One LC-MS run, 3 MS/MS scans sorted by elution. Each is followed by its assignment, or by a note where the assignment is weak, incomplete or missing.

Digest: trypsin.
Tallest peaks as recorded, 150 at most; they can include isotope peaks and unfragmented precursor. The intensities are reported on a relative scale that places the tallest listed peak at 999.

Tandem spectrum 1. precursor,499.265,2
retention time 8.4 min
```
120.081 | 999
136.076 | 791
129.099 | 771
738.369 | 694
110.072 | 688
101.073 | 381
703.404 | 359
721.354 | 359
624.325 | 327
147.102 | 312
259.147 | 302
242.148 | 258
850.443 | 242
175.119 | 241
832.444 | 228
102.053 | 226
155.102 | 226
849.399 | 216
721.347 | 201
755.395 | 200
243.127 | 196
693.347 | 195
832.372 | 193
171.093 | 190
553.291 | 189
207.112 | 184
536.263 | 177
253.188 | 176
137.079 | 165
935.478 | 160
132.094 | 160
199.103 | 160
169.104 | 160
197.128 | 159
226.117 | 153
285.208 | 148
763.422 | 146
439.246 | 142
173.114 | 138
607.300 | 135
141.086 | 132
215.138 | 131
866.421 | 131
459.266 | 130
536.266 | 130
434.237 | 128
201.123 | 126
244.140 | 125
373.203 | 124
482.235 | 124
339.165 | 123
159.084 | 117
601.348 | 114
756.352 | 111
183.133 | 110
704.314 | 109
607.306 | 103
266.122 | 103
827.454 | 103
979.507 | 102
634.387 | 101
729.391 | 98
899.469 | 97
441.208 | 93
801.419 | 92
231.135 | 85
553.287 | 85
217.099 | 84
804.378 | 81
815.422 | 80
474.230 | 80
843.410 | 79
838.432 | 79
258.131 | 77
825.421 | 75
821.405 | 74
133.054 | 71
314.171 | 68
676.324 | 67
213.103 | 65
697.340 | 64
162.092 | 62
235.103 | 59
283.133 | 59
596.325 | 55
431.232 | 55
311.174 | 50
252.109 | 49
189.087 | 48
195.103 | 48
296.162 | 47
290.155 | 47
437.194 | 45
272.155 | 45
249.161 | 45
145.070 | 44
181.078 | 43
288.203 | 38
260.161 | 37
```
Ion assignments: no ion series assigned
Likeliest peptide: no confident match

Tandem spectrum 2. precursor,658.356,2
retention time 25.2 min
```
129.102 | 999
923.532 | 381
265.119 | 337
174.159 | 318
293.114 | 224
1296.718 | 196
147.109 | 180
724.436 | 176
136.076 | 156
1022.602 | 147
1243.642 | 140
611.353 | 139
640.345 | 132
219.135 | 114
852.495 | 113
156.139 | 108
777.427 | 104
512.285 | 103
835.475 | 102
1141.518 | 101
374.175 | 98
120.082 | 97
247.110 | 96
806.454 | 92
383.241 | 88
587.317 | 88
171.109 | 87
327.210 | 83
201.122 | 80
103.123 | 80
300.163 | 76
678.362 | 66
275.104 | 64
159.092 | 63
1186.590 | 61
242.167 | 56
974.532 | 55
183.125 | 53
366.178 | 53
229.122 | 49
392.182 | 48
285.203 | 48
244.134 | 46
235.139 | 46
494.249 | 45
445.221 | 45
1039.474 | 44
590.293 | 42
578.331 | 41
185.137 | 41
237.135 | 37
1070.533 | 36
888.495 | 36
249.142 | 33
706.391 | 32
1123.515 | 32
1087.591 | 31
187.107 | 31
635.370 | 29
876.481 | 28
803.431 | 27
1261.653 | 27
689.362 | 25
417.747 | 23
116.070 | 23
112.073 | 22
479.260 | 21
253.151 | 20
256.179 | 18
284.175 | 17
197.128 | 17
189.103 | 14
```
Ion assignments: y1-H2O at 129.102 | Y immonium at 136.076 | a2 at 265.119 | b2-H2O at 275.104 | b2 at 293.114 | int(VEH) at 366.178 | b3-H2O at 374.175 | y3 at 383.241 | b3 at 392.182 | y7-H2O 2+ at 417.747 | int(LVEH) at 479.260 | y4 at 512.285 | y5 at 611.353 | y6 at 724.436 | b7 at 803.431 | y7-NH3 at 835.475 | y7 at 852.495 | y8 at 923.532 | y9 at 1022.602
Likeliest peptide: EYVAQLVEHVK selected as M+1 - 99%

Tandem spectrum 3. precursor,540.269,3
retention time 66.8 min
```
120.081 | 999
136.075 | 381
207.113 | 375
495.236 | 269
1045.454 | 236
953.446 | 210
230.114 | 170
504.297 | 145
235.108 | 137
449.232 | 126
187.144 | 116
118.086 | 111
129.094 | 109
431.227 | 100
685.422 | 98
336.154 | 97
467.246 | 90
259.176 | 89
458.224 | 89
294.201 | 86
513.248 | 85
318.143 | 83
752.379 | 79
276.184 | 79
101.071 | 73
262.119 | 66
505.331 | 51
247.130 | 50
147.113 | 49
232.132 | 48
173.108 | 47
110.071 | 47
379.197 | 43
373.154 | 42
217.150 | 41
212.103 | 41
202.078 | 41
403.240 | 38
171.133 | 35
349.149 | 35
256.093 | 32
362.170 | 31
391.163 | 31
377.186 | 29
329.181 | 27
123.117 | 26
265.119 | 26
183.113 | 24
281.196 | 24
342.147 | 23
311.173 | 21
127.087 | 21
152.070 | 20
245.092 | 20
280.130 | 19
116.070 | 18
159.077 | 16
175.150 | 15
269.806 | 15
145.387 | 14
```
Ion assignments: Q immonium at 101.071 | y1 at 118.086 | F immonium at 120.081 | Y immonium at 136.075 | a2 at 207.113 | int(TQ-H2O) at 212.103 | int(TQ) at 230.114 | y2 at 232.132 | b2 at 235.108 | int(FN) at 262.119 | int(YT) at 265.119 | int(TIN-H2O) at 311.173 | b3-H2O at 318.143 | int(TIN) at 329.181 | b3 at 336.154 | int(NSF) at 349.149 | y3-NH3 at 362.170 | y3 at 379.197 | b4-H2O at 431.227 | b4 at 449.232
Likeliest peptide: AYTINSFNVTQFNV selected as M+1 - 85%; or something else - 15%